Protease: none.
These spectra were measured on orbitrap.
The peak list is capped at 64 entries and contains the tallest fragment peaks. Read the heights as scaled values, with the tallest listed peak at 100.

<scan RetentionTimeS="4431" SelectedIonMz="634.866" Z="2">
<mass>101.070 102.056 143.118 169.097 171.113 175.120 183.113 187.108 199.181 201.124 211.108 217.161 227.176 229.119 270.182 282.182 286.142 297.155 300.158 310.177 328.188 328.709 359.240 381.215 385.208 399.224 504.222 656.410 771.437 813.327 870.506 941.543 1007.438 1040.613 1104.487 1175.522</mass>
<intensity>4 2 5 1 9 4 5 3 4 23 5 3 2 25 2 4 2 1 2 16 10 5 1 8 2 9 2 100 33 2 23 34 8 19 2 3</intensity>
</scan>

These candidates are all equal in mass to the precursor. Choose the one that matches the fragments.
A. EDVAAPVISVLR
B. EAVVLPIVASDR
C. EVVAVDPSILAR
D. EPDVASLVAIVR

Result: C, EVVAVDPSILAR.

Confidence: 0.99
Peaks accounted for:
102.056 a1
143.118 internal-VA-28
171.113 internal-VA
175.120 y1
199.181 internal-IL-28
201.124 a2
211.108 b2-18
227.176 internal-IL
229.119 b2
270.182 internal-VVA
286.142 internal-AVD
310.177 b3-18
328.188 b3
328.709 y6^2
359.240 y3
381.215 b4-18
385.208 internal-VAVD
399.224 b4
656.410 y6
771.437 y7
870.506 y8
941.543 y9
1040.613 y10